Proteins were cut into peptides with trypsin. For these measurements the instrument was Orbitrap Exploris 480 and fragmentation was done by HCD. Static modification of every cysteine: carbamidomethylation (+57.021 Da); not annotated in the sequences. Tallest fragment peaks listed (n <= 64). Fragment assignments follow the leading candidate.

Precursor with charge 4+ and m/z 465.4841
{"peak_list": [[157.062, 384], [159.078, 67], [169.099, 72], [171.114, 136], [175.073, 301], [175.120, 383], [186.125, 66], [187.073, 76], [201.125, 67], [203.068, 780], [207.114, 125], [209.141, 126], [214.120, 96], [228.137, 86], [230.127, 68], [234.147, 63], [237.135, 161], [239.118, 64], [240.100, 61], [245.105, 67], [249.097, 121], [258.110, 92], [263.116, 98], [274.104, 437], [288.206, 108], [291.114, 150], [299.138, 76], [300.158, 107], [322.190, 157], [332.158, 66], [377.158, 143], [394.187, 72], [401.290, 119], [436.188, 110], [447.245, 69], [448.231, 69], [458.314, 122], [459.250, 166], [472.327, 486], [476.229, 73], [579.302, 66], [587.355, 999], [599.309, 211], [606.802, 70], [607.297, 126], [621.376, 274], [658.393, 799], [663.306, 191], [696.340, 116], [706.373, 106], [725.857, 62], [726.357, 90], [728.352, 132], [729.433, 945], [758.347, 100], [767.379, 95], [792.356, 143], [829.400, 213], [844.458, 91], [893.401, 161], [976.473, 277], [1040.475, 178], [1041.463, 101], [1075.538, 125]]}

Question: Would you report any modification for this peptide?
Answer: Yes, list oxidation on M13.

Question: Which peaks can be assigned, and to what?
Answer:
- 171.114: b2
- 175.120: y1
- 228.137: b3
- 230.127: y3 2+
- 300.158: y5-CH4SO 2+
- 322.190: y2
- 332.158: y5 2+
- 459.250: y3
- 599.309: y5-CH4SO
- 663.306: y5
- 728.352: y6-CH4SO
- 758.347: y12-NH3 2+
- 792.356: y6
- 829.400: y7-CH4SO
- 893.401: y7
- 976.473: y8-CH4SO
- 1040.475: y8
- 1075.538: y9-CH4SO

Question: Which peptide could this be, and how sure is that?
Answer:
* IGGVQQHVFTEGM[Oxidation]HFR - almost certain
Likely also present: SDAADALLR (2+), giving b2 203.068, b3 274.104, y2 288.206, y3 401.290, y4 472.327, y5 587.355, y6 658.393, y7 729.433, y8 844.458